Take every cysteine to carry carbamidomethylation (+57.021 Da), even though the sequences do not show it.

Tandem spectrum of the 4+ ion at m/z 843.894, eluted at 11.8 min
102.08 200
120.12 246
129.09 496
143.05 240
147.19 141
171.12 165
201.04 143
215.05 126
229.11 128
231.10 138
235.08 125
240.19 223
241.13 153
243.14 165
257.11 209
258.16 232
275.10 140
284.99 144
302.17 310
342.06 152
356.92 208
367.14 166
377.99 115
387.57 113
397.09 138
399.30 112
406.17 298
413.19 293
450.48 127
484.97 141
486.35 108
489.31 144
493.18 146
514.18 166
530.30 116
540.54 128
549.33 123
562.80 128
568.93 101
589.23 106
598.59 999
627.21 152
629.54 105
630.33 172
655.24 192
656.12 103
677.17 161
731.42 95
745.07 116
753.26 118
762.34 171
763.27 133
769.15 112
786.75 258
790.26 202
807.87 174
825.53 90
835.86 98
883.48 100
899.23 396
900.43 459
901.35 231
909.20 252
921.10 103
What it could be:
1) KVTGNETLGLEEGDLEDDFDPAQHDQLMQK: high
PTMs: none
Assigned peaks:
102.08 200 ?
120.12 246 imm F
129.09 496 y1-H2O
143.05 240 ?
147.19 141 y1
171.12 165 ?
201.04 143 ?
215.05 126 ?
229.11 128 ?
231.10 138 ?
235.08 125 ?
240.19 223 ?
241.13 153 ?
243.14 165 ?
257.11 209 y2-H2O
258.16 232 y2-NH3
275.10 140 y2
284.99 144 ?
302.17 310 ?
342.06 152 ?
356.92 208 ?
367.14 166 ?
377.99 115 ?
387.57 113 ?
397.09 138 ?
399.30 112 ?
406.17 298 y3
413.19 293 ?
450.48 127 ?
484.97 141 ?
486.35 108 ?
489.31 144 ?
493.18 146 ?
514.18 166 ?
530.30 116 ?
540.54 128 ?
549.33 123 ?
562.80 128 ?
568.93 101 ?
589.23 106 ?
598.59 999 y10²⁺
627.21 152 ?
629.54 105 ?
630.33 172 y5-NH3
655.24 192 ?
656.12 103 ?
677.17 161 ?
731.42 95 ?
745.07 116 ?
753.26 118 ?
762.34 171 y6
763.27 133 ?
769.15 112 ?
786.75 258 ?
790.26 202 ?
807.87 174 ?
825.53 90 ?
835.86 98 ?
883.48 100 ?
899.23 396 y7
900.43 459 b9
901.35 231 b9 iso1
909.20 252 y15²⁺
921.10 103 ?

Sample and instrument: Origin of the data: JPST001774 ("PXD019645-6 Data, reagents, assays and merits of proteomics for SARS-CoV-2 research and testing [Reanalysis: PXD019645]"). The digesting enzyme was trypsin. MS used: Orbitrap Fusion Lumos. Fragment masses are of low resolution, good to about 0.5 m/z.